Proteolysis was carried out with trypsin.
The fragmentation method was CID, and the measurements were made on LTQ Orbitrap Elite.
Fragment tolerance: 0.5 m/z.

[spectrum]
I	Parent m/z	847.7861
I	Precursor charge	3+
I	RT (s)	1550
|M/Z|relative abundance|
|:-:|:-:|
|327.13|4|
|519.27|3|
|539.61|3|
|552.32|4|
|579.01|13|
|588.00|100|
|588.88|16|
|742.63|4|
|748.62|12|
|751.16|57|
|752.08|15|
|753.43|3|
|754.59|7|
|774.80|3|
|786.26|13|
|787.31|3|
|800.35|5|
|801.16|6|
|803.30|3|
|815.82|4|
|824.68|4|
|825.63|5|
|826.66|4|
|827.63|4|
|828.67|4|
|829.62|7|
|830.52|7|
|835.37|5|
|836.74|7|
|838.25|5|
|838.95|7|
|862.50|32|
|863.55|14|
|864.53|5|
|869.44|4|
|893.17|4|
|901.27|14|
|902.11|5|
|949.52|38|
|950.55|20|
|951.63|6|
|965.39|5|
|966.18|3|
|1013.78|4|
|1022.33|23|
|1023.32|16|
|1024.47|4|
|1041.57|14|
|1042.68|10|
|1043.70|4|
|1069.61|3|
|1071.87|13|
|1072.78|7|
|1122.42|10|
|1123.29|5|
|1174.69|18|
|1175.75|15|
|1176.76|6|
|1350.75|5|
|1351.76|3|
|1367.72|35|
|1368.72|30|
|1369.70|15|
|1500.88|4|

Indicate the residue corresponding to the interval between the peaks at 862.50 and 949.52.
For a gap of 87.02, the match is serine (S), with residue mass 87.03.

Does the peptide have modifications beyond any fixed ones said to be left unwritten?
None to report.

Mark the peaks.
588.00 = y11^2, 751.16 = y14^2, 949.52 = y9, 1367.72 = b13, 862.50 = y8, 1368.72 = b13+i, 1022.33 = y19^2, 950.55 = y9+i, 1174.69 = y11, 1175.75 = y11+i, 1041.57 = b10, 901.27 = y17^2, 863.55 = y8+i, 1071.87 = y20^2, 786.26 = y22^3, 748.62 = y21^3, 1042.68 = b10+i, 1122.42 = y21^2, 1500.88 = y14, 519.27 = y5

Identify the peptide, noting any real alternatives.
ANITVNKNSVPNDPKSPFVTSGVR, 0.99

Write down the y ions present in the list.
y5, y8, y9, y11, y14, y17, y19, y20, y21 and y22.

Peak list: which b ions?
b10 and b13.

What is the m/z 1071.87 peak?
m/z 1071.87 is identified as y20^2, representing the last 20 residues (VNKNSVPNDPKSPFVTSGVR), charge 2+.